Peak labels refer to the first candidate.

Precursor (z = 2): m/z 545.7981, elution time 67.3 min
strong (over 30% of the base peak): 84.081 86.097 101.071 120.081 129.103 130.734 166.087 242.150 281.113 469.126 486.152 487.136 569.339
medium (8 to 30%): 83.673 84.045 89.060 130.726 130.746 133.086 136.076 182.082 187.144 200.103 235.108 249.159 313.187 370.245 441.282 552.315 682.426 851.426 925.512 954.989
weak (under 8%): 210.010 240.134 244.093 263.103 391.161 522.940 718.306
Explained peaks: {"y1+ +F": 166.087, "y2+ +D": 281.113, "b3+ +KQI": 370.245, "b4+ +A": 441.282, "b5+ +Q": 569.339, "b6+ +L": 682.426, "b8+ +QD": 925.512, "y2-H2O+": 263.103, "y3-H2O+": 391.161, "b2-NH3+": 240.134, "b5-NH3+": 552.315, "internal-AQ": 200.103, "internal-QI": 242.150, "internal-QD": 244.093, "internal-QIA": 313.187, "immonium Q-NH3": 84.045, "immonium K-NH3": 84.081, "immonium L/I": 86.097, "immonium Q": 101.071, "immonium F": 120.081}
Interpretation: KQIAQLQDF [0.99]
Formula: C49H79N13O15
Mass error: -0.2 ppm
Matched intensity: 55%
Bonds covered: 6 of 8
Source protein: Syntaxin-5 (STX5, Q13190)
Protein's organism: Homo sapiens
Residues the ladder does not order: K1-I3

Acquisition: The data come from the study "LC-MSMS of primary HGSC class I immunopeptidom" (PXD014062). The sample is from Homo sapiens. Conditions of this sample: material: ovarian tumor tissue; clinical group: high-grade serous ovarian carcinoma; extract: MHC class I immunoprecipitated peptides (W6/32). Peptides analyzed as is, no protease digest. The data come from Q Exactive HF.